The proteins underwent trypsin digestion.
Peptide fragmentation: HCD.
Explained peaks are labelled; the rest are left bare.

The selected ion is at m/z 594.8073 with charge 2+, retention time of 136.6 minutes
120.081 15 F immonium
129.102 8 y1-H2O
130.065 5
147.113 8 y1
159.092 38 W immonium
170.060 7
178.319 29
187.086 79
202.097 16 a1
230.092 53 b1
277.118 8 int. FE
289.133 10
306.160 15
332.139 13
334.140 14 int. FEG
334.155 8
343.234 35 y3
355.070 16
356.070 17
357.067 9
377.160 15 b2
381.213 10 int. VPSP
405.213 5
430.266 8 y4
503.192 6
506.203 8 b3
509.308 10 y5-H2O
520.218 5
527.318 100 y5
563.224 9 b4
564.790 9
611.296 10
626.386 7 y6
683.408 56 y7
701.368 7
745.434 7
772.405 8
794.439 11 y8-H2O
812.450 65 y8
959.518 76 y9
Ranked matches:
  (carb)-WFEGVPSPVK: 90%
Chemical formula: C57H81N13O15 | Monoisotopic mass: 1187.5975 Da | Precursor error: +2.1 ppm | Matched intensity: 68%